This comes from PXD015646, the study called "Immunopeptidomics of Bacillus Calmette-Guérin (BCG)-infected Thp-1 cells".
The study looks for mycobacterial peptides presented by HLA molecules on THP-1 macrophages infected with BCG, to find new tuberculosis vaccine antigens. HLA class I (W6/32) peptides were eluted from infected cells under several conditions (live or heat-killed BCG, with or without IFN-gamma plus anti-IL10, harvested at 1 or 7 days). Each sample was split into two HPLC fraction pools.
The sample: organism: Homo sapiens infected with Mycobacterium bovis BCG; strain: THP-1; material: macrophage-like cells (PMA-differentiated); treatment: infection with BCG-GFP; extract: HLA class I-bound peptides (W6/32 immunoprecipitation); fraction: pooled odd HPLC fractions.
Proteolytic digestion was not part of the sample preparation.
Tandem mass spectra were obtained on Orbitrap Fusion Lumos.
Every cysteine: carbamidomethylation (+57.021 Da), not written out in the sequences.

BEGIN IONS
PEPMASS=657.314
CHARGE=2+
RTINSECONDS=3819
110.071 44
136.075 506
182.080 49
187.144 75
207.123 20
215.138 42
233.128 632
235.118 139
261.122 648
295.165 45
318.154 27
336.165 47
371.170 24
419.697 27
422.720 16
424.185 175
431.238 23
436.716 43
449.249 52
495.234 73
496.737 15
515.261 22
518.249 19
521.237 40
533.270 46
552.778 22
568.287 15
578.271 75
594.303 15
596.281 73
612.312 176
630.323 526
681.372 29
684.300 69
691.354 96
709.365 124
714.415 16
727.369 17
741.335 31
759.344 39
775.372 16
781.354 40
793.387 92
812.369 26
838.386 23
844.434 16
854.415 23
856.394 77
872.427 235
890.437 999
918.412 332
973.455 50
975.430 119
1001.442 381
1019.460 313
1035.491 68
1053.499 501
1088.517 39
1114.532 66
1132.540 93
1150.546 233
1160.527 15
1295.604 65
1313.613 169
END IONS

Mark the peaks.
y7+ at 890.437, b2+ at 261.122, a2+ at 233.128, y5+ at 630.323, Y immonium at 136.075, y8+ at 1053.499, b8-H2O+ at 1001.442, b7+ at 918.412, b8+ at 1019.460, y7-H2O+ at 872.427, y9+ at 1150.546, y5-H2O+ at 612.312, b3+ at 424.185, precursor+ at 1313.613, int PH at 235.118, int PYPHTL at 709.365, b9+ at 1132.540, y6+ at 793.387, int TL-CO at 187.144, int PYPH at 495.234, int PYPHT at 596.281, b5+ at 684.300, y8-H2O+ at 1035.491, b9-H2O+ at 1114.532, int PHTL at 449.249, y1+ at 182.080, int PHT at 336.165, y4+ at 533.270, y2+ at 295.165, H immonium at 110.071, y7-H2O++ at 436.716, int TL at 215.138, b6+ at 781.354, b4+ at 521.237, int PHT-H2O at 318.154, y4-H2O+ at 515.261, int PH-CO at 207.123, y8-H2O++ at 518.249, y6-H2O+ at 775.372

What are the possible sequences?
YPYPYPHTLY
Confidence in the match: 0.99

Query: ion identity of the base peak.
You are looking at y7+ at m/z 890.437, which corresponds to the last 7 residues (PYPHTLY), charge 1+.

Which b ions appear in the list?
b2, b3, b4, b5, b6, b7, b8 and b9.